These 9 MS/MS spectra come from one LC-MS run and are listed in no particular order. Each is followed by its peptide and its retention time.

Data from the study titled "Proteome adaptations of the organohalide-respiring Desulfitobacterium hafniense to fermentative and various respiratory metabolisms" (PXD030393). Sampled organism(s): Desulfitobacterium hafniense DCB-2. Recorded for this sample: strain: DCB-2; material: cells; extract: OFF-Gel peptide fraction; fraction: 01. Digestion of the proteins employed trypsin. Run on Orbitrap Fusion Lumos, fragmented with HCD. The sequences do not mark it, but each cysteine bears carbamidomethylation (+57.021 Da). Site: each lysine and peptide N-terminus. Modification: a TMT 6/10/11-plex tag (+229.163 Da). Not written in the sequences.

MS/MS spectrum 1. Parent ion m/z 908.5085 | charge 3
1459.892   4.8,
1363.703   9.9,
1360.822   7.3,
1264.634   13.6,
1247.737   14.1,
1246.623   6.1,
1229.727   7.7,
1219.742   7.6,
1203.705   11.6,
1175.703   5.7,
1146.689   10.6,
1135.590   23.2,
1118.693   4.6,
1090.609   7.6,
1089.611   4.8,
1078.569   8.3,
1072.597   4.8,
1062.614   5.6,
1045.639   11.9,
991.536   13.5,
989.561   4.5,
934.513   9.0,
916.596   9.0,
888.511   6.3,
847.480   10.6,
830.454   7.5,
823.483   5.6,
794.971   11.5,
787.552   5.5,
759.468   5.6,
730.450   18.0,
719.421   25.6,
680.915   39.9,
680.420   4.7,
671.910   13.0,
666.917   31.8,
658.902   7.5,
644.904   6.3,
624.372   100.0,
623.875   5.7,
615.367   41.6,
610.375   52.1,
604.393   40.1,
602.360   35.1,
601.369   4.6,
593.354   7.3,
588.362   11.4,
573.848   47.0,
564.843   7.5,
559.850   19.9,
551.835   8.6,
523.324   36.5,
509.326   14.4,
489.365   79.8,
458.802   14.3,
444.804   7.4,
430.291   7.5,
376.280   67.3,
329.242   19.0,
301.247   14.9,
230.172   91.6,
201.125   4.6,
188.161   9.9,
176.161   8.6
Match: VTKEETTIVEGSGSQDDIK
Probability correct: 99%
Close rivals: nothing close
Annotated peaks: 624.372: b7++ | 230.172: tag ion | 489.365: y2+ | 376.280: y1+ | 573.848: b6++ | 615.367: b7-H2O++ | 604.393: y3+ | 680.915: b8++ | 523.324: b5++ | 719.421: y4+ | 1135.590: y9+ | 329.242: b1+ | 730.450: b9++ | 301.247: a1+ | 458.802: b4++ | 1247.737: b7+ | 1264.634: y10+ | 991.536: y7+ | 671.910: b8-H2O++ | 1045.639: b5+ | 794.971: b10++ | 588.362: internal TKE | 1146.689: b6+ | 847.480: y5+ | 1363.703: y11+ | 934.513: y6+ | 916.596: b4+ | 1078.569: y8+ | 1229.727: b7-H2O+ | 1219.742: a7+ | 830.454: y5-NH3+ | 430.291: b2+ | 564.843: b6-H2O++ | 1360.822: b8+ | 1246.623: y10-H2O+ | 823.483: b11++ | 787.552: b3+ | 1459.892: b9+ | 1118.693: a6+
Eluted at 76.5 min

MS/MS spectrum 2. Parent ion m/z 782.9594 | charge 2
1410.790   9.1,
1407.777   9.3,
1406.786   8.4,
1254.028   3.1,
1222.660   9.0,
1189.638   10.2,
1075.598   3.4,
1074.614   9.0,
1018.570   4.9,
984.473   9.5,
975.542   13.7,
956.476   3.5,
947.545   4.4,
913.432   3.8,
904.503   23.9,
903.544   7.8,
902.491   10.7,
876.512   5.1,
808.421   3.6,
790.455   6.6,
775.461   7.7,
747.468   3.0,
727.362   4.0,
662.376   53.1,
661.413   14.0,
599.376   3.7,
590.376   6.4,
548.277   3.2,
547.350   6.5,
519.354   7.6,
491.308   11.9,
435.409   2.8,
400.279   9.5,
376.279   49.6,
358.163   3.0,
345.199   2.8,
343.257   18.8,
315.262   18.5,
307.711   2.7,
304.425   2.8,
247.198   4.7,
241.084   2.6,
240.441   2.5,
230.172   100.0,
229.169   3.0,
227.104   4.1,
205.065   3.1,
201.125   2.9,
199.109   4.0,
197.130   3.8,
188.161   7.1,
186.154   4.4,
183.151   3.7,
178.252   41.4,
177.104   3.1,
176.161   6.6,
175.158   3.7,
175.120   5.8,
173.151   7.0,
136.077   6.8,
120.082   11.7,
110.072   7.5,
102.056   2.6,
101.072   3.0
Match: LGFDIEAVDK
Probability correct: 99%
Close rivals: nothing close
Annotated peaks: 230.172: tag ion | 662.376: b4+ | 376.279: y1+ | 904.503: b6+ | 343.257: b1+ | 315.262: a1+ | 661.413: y4+ | 975.542: b7+ | 491.308: y2+ | 120.082: Imm-F | 1189.638: b9+ | 400.279: b2+ | 1074.614: b8+ | 1222.660: y9+ | 903.544: y6+ | 775.461: b5+ | 519.354: a3+ | 790.455: y5+ | 547.350: b3+ | 590.376: y3+ | 876.512: a6+ | 1018.570: y7+ | 947.545: a7+ | 358.163: internal DIE | 747.468: a5+ | 102.056: Imm-E
Eluted at 102.0 min

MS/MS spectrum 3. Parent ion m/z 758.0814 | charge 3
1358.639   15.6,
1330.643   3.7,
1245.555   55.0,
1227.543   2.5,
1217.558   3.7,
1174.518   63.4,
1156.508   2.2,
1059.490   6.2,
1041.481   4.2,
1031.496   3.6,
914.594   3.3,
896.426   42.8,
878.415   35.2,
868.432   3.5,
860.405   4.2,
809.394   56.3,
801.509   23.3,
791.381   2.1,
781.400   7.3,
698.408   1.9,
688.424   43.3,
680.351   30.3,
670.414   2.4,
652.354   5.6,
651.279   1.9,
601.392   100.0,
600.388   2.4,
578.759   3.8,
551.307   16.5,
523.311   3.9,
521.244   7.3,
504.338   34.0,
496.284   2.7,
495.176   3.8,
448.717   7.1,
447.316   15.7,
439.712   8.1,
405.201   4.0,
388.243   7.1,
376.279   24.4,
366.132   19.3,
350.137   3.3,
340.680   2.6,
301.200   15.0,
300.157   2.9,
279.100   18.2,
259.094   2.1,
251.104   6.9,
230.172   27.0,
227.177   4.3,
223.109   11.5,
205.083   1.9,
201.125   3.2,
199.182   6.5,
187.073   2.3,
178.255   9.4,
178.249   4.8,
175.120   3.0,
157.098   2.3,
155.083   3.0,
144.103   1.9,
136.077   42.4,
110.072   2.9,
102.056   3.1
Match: GTYEESYDALILSPGAK
Probability correct: 99%
Close rivals: nothing close
Annotated peaks: 601.392: y4+ | 1174.518: b8+ | 809.394: b5+ | 1245.555: b9+ | 688.424: y5+ | 896.426: b6+ | 136.077: Imm-Y | 878.415: b6-H2O+ | 504.338: y3+ | 680.351: b4+ | 230.172: tag ion | 376.279: y1+ | 801.509: y6+ | 366.132: internal SYD | 279.100: internal YD | 551.307: b3+ | 447.316: y2+ | 1358.639: b10+ | 301.200: y4++ | 223.109: internal SY-CO | 781.400: a5+ | 388.243: b2+ | 251.104: internal SY | 199.182: internal LI-CO | 1059.490: b7+ | 652.354: a4+ | 227.177: internal LI | 1041.481: b7-H2O+ | 523.311: a3+ | 495.176: internal ESYD | 1330.643: a10+ | 1217.558: a9+ | 1031.496: a7+ | 868.432: a6+ | 350.137: internal YDA | 914.594: y7+ | 201.125: internal LS | 102.056: Imm-E | 155.083: internal PG | 300.157: internal DAL | 1227.543: b9-H2O+ | 670.414: y5-H2O+ | 187.073: internal DA | 1156.508: b8-H2O+ | 791.381: b5-H2O+ | 259.094: internal EE
Eluted at 99.0 min

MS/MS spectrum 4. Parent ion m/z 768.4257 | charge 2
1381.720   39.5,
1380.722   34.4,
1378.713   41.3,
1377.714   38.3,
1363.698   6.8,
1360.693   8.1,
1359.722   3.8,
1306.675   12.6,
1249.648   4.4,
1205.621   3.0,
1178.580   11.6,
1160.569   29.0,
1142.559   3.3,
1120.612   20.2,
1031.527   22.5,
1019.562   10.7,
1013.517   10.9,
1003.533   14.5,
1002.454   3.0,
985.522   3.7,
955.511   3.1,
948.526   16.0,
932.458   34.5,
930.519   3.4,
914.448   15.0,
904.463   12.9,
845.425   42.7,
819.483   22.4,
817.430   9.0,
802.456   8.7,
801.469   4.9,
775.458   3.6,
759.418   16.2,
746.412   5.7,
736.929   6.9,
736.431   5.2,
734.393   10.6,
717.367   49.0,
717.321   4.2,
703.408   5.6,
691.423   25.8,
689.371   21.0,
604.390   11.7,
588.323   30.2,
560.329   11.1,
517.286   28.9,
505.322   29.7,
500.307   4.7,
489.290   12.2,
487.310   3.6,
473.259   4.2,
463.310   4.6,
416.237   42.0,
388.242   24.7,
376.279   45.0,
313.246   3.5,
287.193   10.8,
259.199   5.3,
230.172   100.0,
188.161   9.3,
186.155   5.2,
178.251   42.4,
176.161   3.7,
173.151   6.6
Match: GETAEQSVEK
Probability correct: 99%
Close rivals: nothing close
Annotated peaks: 230.172: tag ion | 717.367: b5+ | 376.279: y1+ | 845.425: b6+ | 416.237: b2+ | 932.458: b7+ | 588.323: b4+ | 505.322: y2+ | 1160.569: b9+ | 517.286: b3+ | 691.423: y4+ | 388.242: a2+ | 1031.527: b8+ | 819.483: y5+ | 689.371: a5+ | 1120.612: y8+ | 759.418: p-H2O++ | 948.526: y6+ | 914.448: b7-H2O+ | 1003.533: a8+ | 904.463: a7+ | 489.290: a3+ | 604.390: y3+ | 560.329: a4+ | 1013.517: b8-H2O+ | 287.193: b1+ | 1019.562: y7+ | 817.430: a6+ | 802.456: y5-NH3+ | 259.199: a1+ | 801.469: y5-H2O+ | 1249.648: y9+ | 487.310: y2-H2O+ | 930.519: y6-H2O+ | 1142.559: b9-H2O+
Eluted at 57.0 min

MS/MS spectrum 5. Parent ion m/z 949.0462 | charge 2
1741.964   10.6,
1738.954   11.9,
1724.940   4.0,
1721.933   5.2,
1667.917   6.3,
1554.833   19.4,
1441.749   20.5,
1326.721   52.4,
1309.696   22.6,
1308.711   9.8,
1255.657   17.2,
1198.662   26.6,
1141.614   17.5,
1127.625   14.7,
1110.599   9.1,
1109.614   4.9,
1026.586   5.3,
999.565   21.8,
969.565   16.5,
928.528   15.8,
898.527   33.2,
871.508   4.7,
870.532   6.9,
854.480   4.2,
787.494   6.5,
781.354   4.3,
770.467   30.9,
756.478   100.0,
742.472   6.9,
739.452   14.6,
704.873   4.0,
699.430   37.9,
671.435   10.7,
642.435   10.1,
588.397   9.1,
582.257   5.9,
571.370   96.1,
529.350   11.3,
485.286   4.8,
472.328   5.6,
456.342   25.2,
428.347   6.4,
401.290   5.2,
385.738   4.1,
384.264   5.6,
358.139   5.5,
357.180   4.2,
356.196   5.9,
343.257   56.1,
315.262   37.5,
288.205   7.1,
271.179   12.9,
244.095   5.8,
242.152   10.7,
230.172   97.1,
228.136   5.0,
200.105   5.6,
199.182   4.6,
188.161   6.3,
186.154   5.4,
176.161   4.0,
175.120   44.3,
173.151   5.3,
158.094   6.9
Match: LLDQAQAGDNIGALLR
Probability correct: 99%
Close rivals: nothing close
Annotated peaks: 756.478: y7+ | 230.172: tag ion | 571.370: b3+ | 343.257: b1+ | 1326.721: y13+ | 175.120: y1+ | 699.430: b4+ | 315.262: a1+ | 898.527: b6+ | 770.467: b5+ | 1198.662: y12+ | 456.342: b2+ | 1309.696: y13-NH3+ | 999.565: y10+ | 1441.749: y14+ | 1554.833: y15+ | 1141.614: b9+ | 1255.657: b10+ | 969.565: b7+ | 928.528: y9+ | 1127.625: y11+ | 739.452: y7-NH3+ | 271.179: y2-NH3+ | 529.350: y5+ | 671.435: a4+ | 242.152: internal IGA | 642.435: y6+ | 1308.711: y13-H2O+ | 1110.599: y11-NH3+ | 288.205: y2+ | 158.094: y1-NH3+ | 742.472: a5+ | 870.532: a6+ | 428.347: a2+ | 356.196: internal NIGA | 244.095: internal DQ | 384.264: y3-NH3+ | 200.105: internal QA | 472.328: y4+ | 358.139: internal AGDN | 1026.586: b8+ | 401.290: y3+ | 228.136: internal NI | 1109.614: y11-H2O+ | 871.508: y8+ | 357.180: internal LDQ | 854.480: y8-NH3+
Eluted at 105.4 min

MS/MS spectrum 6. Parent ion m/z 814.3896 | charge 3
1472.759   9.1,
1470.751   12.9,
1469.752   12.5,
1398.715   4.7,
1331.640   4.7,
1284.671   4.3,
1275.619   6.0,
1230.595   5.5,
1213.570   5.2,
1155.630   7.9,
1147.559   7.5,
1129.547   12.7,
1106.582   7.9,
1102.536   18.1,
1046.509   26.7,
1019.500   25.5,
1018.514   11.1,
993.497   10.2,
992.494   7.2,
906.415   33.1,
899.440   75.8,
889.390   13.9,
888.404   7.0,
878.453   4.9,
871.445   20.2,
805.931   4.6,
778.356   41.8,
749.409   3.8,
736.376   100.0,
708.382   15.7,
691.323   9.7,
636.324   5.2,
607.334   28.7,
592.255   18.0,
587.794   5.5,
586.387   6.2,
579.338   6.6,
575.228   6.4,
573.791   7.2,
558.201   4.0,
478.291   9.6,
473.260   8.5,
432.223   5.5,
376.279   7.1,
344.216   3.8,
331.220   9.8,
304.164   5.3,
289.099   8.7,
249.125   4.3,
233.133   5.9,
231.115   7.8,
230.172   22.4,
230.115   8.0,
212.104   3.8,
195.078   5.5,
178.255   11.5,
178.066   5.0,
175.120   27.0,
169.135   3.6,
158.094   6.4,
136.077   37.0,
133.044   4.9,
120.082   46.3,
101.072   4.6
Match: TFEEYFTQM[Oxidation]LQSVCQER
Probability correct: 99%
Close rivals: nothing close
Annotated peaks: 736.376: b4+ | 899.440: b5+ | 120.082: Imm-F | 778.356: y6+ | 136.077: Imm-Y | 906.415: y7+ | 607.334: b3+ | 175.120: y1+ | 1046.509: b6+ | 1019.500: y8+ | 230.172: tag ion | 871.445: a5+ | 1102.536: y9-CH4SO+ | 592.255: y4+ | 708.382: a4+ | 889.390: y7-NH3+ | 1129.547: b7-H2O+ | 1018.514: a6+ | 331.220: b1+ | 691.323: y5+ | 478.291: b2+ | 289.099: internal CQ | 230.115: internal TQ | 231.115: internal FT-H2O | 1147.559: b7+ | 888.404: y7-H2O+ | 579.338: a3+ | 575.228: y4-NH3+ | 158.094: y1-NH3+ | 1275.619: b8+ | 432.223: y3+ | 1230.595: y10-CH4SO+ | 304.164: y2+ | 133.044: Imm-C(cam) | 1331.640: y11-CH4SO+ | 101.072: Imm-Q | 249.125: internal FT | 212.104: internal TQ-H2O
Eluted at 109.2 min

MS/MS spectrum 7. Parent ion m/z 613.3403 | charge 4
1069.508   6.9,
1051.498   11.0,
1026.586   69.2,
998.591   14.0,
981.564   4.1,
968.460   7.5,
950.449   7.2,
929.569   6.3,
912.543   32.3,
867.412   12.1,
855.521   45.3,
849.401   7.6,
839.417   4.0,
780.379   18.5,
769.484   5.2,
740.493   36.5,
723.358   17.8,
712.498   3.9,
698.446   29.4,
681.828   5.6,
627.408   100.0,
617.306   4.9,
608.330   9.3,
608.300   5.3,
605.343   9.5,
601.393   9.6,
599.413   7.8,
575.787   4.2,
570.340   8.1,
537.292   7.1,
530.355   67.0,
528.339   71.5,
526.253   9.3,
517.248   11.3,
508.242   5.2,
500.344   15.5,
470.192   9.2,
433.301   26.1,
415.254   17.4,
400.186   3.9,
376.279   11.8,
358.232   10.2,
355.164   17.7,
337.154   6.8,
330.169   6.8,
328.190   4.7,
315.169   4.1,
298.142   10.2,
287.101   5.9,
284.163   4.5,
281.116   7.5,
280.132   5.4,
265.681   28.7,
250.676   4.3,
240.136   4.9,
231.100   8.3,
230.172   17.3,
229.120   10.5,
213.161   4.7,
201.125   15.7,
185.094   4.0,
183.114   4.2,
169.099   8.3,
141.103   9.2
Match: YGSADGSTTVTEVLAAPAPGK
Probability correct: 99%
Close rivals: nothing close
Annotated peaks: 530.355: y3+ | 698.446: y5+ | 265.681: y3++ | 433.301: y2+ | 780.379: b6+ | 723.358: b5+ | 230.172: tag ion | 867.412: b7+ | 376.279: y1+ | 1051.498: b9-H2O+ | 601.393: y4+ | 608.330: b4+ | 849.401: b7-H2O+ | 968.460: b8+ | 950.449: b8-H2O+ | 537.292: b3+ | 1069.508: b9+ | 330.169: internal VTE | 769.484: y6+ | 240.136: internal AAP | 839.417: a7+
Eluted at 92.1 min

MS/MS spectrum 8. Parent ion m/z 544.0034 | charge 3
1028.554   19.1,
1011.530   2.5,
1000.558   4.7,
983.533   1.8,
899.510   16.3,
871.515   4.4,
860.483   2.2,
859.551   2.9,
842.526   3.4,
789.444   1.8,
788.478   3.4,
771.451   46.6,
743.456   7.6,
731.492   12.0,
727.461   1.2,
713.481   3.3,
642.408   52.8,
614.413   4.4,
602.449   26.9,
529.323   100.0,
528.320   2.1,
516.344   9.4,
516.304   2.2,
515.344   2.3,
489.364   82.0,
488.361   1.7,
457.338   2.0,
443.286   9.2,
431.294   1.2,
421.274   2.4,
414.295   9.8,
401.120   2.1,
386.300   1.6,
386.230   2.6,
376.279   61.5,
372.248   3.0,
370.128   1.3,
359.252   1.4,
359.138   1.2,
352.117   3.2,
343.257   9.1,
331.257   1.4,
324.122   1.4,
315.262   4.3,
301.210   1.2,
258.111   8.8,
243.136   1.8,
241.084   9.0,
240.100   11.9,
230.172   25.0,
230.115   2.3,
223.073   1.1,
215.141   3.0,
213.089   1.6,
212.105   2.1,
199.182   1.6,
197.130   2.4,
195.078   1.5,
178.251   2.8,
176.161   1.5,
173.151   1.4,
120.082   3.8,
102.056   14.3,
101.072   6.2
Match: LADIEQEILK
Probability correct: 99%
Close rivals: nothing close
Annotated peaks: 529.323: b3+ | 489.364: y2+ | 376.279: y1+ | 642.408: b4+ | 771.451: b5+ | 602.449: y3+ | 230.172: tag ion | 1028.554: b7+ | 899.510: b6+ | 102.056: Imm-E | 731.492: y4+ | 240.100: internal EQ-H2O | 414.295: b2+ | 343.257: b1+ | 258.111: internal EQ | 743.456: a5+ | 101.072: Imm-Q | 1000.558: a7+ | 614.413: a4+ | 871.515: a6+ | 315.262: a1+ | 842.526: y5-NH3+ | 713.481: y4-H2O+ | 215.141: internal IE-CO | 859.551: y5+ | 1011.530: b7-NH3+ | 421.274: y5-H2O++ | 230.115: internal EQ-CO | 243.136: internal IE | 386.300: a2+ | 359.252: y1-NH3+
Eluted at 109.6 min

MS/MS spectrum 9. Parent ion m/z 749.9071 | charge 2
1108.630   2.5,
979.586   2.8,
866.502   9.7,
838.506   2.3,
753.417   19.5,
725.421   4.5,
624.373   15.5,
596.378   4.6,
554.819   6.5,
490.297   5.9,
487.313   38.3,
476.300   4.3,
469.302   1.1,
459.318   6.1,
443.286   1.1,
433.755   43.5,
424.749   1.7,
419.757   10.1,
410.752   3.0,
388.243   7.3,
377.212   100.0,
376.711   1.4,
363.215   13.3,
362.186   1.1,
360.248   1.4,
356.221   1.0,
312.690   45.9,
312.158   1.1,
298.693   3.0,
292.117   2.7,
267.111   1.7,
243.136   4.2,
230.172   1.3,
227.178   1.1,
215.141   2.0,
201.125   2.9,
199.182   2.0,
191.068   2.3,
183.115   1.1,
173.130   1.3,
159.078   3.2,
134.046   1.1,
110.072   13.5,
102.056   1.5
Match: GTVHELIEVTGD
Probability correct: 99%
Close rivals: nothing close
Annotated peaks: 433.755: b6++ | 487.313: b3+ | 753.417: b5+ | 624.373: b4+ | 110.072: Imm-H | 866.502: b6+ | 388.243: b2+ | 554.819: b8++ | 459.318: a3+ | 490.297: b7++ | 596.378: a4+ | 725.421: a5+ | 243.136: internal EL | 159.078: internal TG | 201.125: internal TV | 979.586: b7+ | 292.117: y3+ | 1108.630: b8+ | 838.506: a6+ | 191.068: y2+ | 215.141: internal EL-CO | 199.182: internal LI-CO | 267.111: internal HE | 424.749: b6-H2O++ | 102.056: Imm-E | 360.248: a2+ | 230.172: tag ion | 173.130: internal TV-CO | 227.178: internal LI | 183.115: internal TV-H2O | 469.302: b3-H2O+ | 134.046: y1+ | 356.221: internal ELI
Eluted at 84.5 min